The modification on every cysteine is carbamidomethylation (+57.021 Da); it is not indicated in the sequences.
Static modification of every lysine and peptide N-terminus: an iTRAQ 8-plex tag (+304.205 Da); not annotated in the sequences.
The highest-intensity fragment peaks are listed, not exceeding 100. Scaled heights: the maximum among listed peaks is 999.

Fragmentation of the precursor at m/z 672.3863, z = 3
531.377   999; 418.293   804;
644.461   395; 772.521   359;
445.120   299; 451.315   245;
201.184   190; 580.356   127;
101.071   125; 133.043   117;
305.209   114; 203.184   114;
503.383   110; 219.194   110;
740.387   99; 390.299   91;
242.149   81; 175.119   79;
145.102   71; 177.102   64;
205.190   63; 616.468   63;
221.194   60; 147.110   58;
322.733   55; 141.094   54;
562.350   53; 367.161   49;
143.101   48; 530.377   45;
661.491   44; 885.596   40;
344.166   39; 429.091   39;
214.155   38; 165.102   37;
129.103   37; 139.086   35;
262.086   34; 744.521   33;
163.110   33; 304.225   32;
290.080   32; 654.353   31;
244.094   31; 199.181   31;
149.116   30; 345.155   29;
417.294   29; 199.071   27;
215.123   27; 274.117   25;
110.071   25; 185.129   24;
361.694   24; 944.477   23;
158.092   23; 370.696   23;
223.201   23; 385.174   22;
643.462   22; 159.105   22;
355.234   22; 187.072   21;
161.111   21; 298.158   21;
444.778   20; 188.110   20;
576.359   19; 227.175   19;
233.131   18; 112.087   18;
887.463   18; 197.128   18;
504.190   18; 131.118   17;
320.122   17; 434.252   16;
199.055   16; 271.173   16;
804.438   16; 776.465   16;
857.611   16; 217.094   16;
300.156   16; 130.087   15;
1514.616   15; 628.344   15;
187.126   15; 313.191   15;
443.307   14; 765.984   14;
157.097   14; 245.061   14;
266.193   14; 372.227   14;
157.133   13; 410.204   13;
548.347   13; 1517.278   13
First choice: LLIQLADGFCEK (confidence 99%)
Mods: only the fixed ones
Theoretical neutral mass: 2014.1383 Da
Error: -0.6 ppm
Cleavages seen: 10 of 11
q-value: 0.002
Protein: Triple functional domain protein (Trio, F1M0Z1)
Order not shown by the fragments: A6-D7
Fragment annotation:
451.315 → y1
580.356 → y2
740.387 → y3
370.696 → y3^2
887.463 → y4
944.477 → y5
418.293 → b1
531.377 → b2
644.461 → b3
772.521 → b4
885.596 → b5
562.350 → y2-H2O
361.694 → y3-H2O^2
390.299 → a1
503.383 → a2
616.468 → a3
744.521 → a4
857.611 → a5
157.133 → LA-CO internal
185.129 → LA internal
187.072 → AD internal
199.181 → LI-CO internal
214.155 → IQ-CO internal
227.175 → LI internal
242.149 → IQ internal
244.094 → ADG internal
262.086 → CE-CO internal
290.080 → CE internal
300.156 → LAD internal
313.191 → QLA internal
320.122 → DGF internal
355.234 → LIQ internal
101.071 → imm. Q
133.043 → imm. C(cam)
305.209 → whole tag

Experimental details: The sample material stems from Rattus rattus. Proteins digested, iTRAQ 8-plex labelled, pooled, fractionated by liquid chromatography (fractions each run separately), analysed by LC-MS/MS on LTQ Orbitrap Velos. Proteins were proteolysed with trypsin. Note that the data were acquired on LTQ Orbitrap Velos with HCD fragmentation.